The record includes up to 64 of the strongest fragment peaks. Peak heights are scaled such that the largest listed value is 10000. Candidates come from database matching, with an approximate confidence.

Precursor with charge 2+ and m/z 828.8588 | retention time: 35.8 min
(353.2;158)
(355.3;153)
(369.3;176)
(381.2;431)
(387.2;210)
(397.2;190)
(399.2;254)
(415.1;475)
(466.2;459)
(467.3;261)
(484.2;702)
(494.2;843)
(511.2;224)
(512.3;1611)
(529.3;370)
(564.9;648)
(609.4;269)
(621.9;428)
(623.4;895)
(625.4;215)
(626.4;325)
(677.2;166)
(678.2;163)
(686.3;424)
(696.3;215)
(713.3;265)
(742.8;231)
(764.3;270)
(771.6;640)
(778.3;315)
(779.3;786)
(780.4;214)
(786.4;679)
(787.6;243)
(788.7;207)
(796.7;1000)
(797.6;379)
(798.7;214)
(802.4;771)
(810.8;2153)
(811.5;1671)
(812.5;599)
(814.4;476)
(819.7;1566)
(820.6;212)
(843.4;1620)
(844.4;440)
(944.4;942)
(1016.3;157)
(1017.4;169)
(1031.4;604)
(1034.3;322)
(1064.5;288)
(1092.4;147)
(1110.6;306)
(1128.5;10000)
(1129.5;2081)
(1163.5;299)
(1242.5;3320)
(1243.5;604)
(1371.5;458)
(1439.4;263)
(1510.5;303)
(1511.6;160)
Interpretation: N(deam)GIENPSTGYEM(ox)EAK
Confidence: 95%
Next best: none close
Chemical formula: C68H105N17O29S
Error: +2.8 ppm
Explained intensity: 70%
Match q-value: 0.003
Explained peaks: a4 387.2 | b4-H2O 397.2 | b4 415.1 | y4 494.2 | b5-H2O 511.2 | b5-NH3 512.3 | b5 529.3 | y10^2 564.9 | y11^2 621.9 | y5 623.4 | b6 626.4 | y12^2 686.3 | b7-NH3 696.3 | b7 713.3 | y13^2 742.8 | y6 786.4 | b8 814.4 | parent-H2O^2 819.7 | y7 843.4 | y7 iso1 844.4 | y8 944.4 | b10-H2O 1016.3 | b10-NH3 1017.4 | y9 1031.4 | b10 1034.3 | y10-H2O 1110.6 | y10 1128.5 | y10 iso1 1129.5 | b11 1163.5 | y11 1242.5 | y11 iso1 1243.5 | y12 1371.5 | b13 1439.4 | b14 1510.5 | b14 iso1 1511.6

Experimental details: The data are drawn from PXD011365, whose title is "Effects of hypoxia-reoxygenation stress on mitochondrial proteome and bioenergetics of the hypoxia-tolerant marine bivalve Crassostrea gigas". This sample is of Magallana gigas origin. Sample details: material: gill mitochondria. Cleavage enzyme: trypsin. Precursors were fragmented using CID. Fragment m/z values are accurate only to about 0.5.